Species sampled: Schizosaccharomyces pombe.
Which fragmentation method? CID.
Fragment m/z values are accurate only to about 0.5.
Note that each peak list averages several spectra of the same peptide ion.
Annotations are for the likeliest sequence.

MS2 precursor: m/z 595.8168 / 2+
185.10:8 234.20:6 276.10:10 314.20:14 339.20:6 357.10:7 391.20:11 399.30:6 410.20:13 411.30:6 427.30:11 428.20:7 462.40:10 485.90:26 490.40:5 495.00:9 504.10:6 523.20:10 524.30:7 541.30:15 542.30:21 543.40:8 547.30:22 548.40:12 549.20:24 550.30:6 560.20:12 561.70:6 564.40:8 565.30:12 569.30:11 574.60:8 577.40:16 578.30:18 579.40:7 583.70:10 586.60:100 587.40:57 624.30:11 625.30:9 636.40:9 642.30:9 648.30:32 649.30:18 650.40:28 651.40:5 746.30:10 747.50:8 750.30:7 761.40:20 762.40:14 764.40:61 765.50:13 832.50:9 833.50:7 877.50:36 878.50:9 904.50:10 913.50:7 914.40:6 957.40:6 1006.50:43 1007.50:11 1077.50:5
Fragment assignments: 234.20: y2 +SK, 462.40: y4 +DI, 549.20: y5 +S, 650.40: y6 +T, 764.40: y7 +N, 877.50: y8 +L, 1006.50: y9 +E, 1077.50: y10 +A, 185.10: b2 +LA, 314.20: b3 +E, 427.30: b4 +L, 541.30: b5 +N, 642.30: b6 +T, 957.40: b9 +SDI, 624.30: b6-18, 399.30: a4, 586.60: precursor-18^2, 550.30: y5 M+1, 651.40: y6 M+1, 765.50: y7 M+1, 878.50: y8 M+1, 1007.50: y9 M+1
Putative peptide: LAELNTSDISK - 99%
Formula: C50H87N13O20; Calculated mass: 1189.6190 Da; Backbone bonds with an ion: 8 of 10; From protein: Small ribosomal subunit protein mS47 (snr1, O74802); Organism: Schizosaccharomyces pombe